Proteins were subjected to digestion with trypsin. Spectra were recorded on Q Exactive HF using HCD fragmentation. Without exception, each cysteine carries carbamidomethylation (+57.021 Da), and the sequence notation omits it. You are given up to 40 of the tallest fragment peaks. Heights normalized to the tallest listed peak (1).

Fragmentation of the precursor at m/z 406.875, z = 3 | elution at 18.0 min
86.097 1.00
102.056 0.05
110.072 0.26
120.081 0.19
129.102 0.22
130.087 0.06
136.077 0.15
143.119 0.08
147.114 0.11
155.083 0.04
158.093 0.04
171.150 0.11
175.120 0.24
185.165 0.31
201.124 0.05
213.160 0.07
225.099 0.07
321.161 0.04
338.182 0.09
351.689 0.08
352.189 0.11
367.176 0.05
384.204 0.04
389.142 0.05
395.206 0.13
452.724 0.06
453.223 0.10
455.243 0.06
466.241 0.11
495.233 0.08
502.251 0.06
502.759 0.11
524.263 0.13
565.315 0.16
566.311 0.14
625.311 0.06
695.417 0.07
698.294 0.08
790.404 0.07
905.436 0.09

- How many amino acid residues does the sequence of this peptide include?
  Residues: 9.

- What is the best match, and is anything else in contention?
  DKWSHFDRK
Match confidence: 99%
Other possibilities: none

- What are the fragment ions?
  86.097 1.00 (unknown)
102.056 0.05 (unknown)
110.072 0.26 (immonium H)
120.081 0.19 (immonium F)
129.102 0.22 (y1-H2O)
130.087 0.06 (y1-NH3)
136.077 0.15 (unknown)
143.119 0.08 (unknown)
147.114 0.11 (y1)
155.083 0.04 (unknown)
158.093 0.04 (unknown)
171.150 0.11 (unknown)
175.120 0.24 (unknown)
185.165 0.31 (unknown)
201.124 0.05 (unknown)
213.160 0.07 (unknown)
225.099 0.07 (unknown)
321.161 0.04 (unknown)
338.182 0.09 (unknown)
351.689 0.08 (y5++)
352.189 0.11 (unknown)
367.176 0.05 (unknown)
384.204 0.04 (unknown)
389.142 0.05 (unknown)
395.206 0.13 (y6++)
452.724 0.06 (unknown)
453.223 0.10 (unknown)
455.243 0.06 (unknown)
466.241 0.11 (unknown)
495.233 0.08 (unknown)
502.251 0.06 (unknown)
502.759 0.11 (unknown)
524.263 0.13 (unknown)
565.315 0.16 (y4)
566.311 0.14 (unknown)
625.311 0.06 (unknown)
695.417 0.07 (unknown)
698.294 0.08 (unknown)
790.404 0.07 (unknown)
905.436 0.09 (unknown)

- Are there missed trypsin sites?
  Count: 2. Location: after K2 and R8.